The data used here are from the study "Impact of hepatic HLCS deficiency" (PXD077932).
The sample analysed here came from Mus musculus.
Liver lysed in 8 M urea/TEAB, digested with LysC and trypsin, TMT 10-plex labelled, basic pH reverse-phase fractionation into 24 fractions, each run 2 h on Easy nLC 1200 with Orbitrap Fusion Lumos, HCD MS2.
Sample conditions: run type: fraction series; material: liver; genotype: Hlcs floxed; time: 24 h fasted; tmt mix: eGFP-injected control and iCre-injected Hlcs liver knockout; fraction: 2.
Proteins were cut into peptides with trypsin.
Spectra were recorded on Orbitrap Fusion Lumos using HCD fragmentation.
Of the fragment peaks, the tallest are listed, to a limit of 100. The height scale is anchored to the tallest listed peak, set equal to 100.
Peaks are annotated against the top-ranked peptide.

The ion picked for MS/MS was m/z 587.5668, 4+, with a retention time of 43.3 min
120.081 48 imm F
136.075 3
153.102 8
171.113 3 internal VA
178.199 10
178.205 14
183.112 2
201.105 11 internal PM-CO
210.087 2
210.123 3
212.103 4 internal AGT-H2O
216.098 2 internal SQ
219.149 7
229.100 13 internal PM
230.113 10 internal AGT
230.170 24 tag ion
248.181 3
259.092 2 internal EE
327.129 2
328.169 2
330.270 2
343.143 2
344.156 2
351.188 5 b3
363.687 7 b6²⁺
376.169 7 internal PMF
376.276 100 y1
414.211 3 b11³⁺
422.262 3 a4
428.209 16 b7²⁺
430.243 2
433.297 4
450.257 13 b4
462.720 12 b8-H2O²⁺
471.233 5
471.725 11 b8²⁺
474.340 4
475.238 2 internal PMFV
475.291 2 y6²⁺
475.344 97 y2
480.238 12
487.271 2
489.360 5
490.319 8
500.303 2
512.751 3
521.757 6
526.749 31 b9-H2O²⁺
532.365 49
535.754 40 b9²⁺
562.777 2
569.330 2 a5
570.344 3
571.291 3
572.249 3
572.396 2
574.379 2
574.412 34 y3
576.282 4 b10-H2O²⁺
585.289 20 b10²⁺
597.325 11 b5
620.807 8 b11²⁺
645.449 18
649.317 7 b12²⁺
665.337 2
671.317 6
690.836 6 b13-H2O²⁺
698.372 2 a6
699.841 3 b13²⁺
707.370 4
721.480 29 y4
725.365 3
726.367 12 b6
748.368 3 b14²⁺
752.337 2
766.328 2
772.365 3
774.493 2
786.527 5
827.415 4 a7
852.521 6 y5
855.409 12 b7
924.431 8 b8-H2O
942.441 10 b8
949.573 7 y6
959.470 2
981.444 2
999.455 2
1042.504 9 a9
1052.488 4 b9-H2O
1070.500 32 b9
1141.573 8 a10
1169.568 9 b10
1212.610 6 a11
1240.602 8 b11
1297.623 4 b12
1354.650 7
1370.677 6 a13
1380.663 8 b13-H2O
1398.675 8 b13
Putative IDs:
1) RGHVFEESQVAGTPMFVVK[+229.1629] 0.99
Elemental formula: C103[13C]4H168N27[15N]O29S
Calculated monoisotopic mass: 2346.2357 Da
Mass error: +1.0 ppm
Matched intensity: 76%
Backbone bonds with an ion: 16 of 18
Organism: Mus musculus
Residues the ladder does not order: R1-H3